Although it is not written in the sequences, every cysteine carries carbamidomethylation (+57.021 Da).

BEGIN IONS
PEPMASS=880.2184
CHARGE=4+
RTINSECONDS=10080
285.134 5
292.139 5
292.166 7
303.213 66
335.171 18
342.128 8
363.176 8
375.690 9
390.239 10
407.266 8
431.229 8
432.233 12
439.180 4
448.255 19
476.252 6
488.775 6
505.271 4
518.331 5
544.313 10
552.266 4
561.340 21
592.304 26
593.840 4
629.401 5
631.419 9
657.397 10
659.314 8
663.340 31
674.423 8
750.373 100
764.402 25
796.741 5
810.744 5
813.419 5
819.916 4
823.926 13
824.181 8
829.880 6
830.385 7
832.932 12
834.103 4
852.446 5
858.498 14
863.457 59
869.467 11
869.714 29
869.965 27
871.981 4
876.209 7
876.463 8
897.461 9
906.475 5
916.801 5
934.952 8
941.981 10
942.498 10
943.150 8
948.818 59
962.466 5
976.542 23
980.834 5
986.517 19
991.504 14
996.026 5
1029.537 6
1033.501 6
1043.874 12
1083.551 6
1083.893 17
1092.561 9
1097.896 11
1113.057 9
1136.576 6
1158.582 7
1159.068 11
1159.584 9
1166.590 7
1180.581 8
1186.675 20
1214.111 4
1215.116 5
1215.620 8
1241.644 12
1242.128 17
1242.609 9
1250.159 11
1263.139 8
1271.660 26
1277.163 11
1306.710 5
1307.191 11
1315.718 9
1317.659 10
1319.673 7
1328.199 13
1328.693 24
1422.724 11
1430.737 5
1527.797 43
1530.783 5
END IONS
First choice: [Carbamyl]-ILYKLPGHAGSINEVAFHPDEPIIISASSDKR
Chance of being right: 95%
Mods: carbamylation on the N-terminus; Calculated mass: 3516.8365 Da; Mass error: +2.3 ppm; Intensity explained: 65%; Protein: U5 small nuclear ribonucleoprotein 40 kDa protein (SNRNP40, Q96DI7); Position in protein: 319-350; Species: Homo sapiens; Order not shown by the fragments: I1-L2, Y3-K4, P6-G7, G10-I12, N13-V15, S29-D30, K31-R32
Interpreted peaks:
285.134  internal FH
292.139  internal PGH
292.166  internal YK
303.213  y2
342.128  internal PDE
363.176  internal PGHA
375.690  y7^2
432.233  y8^2
439.180  internal PDEP
488.775  y9^2
505.271  y4
518.331  internal LYKL
544.313  b4-NH3
552.266  internal PDEPI
561.340  b4
592.304  y5
593.840  y11^2
657.397  b5-NH3
663.340  y6
674.423  b5
750.373  y7
764.402  y14^2
823.926  y15-H2O^2
832.932  y15^2
863.457  y8
897.461  y25^3
906.475  y16^2
941.981  y17^2
948.818  y27^3
976.542  y9
986.517  y28^3
996.026  b18^2
1083.551  y30^3
1083.893  y30^3 iso1
1113.057  y20^2
1166.590  b21^2
1186.675  y11
1215.116  b22^2
1215.620  b22^2 iso1
1241.644  y23^2
1263.139  b23-NH3^2
1271.660  b23^2
1277.163  y24^2
1315.718  y12
1319.673  b24-NH3^2
1328.199  b24^2
1328.693  b24^2 iso1
1422.724  y27^2
1430.737  y13
1527.797  y14

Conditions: Biological source: Homo sapiens. The sample: strain: LoVo. Peptides were produced with trypsin as the protease. Fragmentation was carried out by HCD.